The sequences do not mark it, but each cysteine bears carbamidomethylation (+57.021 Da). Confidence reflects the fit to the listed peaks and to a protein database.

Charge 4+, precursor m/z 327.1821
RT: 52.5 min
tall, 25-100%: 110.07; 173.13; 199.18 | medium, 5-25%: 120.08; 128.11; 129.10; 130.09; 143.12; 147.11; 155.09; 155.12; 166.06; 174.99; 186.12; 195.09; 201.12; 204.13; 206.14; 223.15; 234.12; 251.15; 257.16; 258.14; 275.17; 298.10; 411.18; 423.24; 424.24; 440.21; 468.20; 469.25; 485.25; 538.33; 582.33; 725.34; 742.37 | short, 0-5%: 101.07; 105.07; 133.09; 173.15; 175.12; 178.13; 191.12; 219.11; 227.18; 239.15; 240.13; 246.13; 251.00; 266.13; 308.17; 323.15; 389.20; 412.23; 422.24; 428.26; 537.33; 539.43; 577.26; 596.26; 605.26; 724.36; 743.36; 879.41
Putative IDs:
1) LSIIHCLGHQK (confident, 99%)
Explained intensity: 65%
Cleavages seen: 8 of 10
Order taken from the database: L1-S2
Peak labels: 173.13 a2, 110.07 imm(H), 199.18 internal II-28, 251.15 internal IH, 129.10 y1-18, 742.37 y6, 258.14 y2-17, 147.11 y1, 275.17 y2, 257.16 y2-18, 201.12 b2, 130.09 y1-17, 411.18 internal IHC, 298.10 internal HC, 440.21 y7(2+), 223.15 internal IH-28, 469.25 y4, 195.09 internal GH, 582.33 y5, 725.34 y6-17, 468.20 internal HCLG, 412.23 y3, 101.07 imm(Q), 308.17 internal LGH, 266.13 internal HQ, 227.18 internal II, 323.15 internal GHQ

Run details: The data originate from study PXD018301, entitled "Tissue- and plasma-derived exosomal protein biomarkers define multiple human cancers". Organisms in this study: Homo sapiens and Mus musculus. Exosomes from conditioned media were isolated by sequential centrifugation and 100,000 xg ultracentrifugation; proteins were reduced, alkylated, and digested with LysC/trypsin, desalted on C18, and analysed by nano-LC-MS/MS on Q Exactive instruments. Conditions of this sample: strain: Pan02 (pancreatic cancer cell line); material: exosomes from cell culture supernatant; extract: sequential ultracentrifugation, tryptic digest. Peptides were generated by digestion with trypsin. Acquired with HCD fragmentation.